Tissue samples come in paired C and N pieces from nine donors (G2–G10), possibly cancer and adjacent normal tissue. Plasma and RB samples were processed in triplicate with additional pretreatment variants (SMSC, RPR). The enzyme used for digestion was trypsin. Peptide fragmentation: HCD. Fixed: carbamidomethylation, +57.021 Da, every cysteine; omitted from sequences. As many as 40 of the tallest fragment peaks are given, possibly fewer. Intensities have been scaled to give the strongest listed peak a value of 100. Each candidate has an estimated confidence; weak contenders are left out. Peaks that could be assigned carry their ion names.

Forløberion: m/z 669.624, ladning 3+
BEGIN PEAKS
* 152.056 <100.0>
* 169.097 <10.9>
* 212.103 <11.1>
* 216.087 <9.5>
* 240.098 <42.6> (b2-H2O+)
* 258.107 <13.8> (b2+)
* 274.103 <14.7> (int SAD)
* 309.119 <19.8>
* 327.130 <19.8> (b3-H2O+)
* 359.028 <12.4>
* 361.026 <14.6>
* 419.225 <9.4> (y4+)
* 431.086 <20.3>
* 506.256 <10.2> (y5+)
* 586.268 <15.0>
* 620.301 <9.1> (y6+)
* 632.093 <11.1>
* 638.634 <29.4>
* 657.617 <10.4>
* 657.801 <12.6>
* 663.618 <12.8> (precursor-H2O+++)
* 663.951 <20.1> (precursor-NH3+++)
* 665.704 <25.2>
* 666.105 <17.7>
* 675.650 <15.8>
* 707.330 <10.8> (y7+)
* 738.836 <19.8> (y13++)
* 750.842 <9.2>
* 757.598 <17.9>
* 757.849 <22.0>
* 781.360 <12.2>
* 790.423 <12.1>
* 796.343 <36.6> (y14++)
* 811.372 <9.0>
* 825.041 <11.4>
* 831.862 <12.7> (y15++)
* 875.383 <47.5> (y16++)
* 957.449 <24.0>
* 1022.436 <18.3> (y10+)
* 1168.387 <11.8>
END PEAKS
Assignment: EQSADYYKGEESNSSANK - 99%
Chemical formula: C82H123N23O36 | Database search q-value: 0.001 | Neutral mass: 2005.850 Da | Peptide ends: one end was not made by the enzyme | Order not fixed by the main ion series: E1-Q2, Y6-K8, G9-E11, S15-K18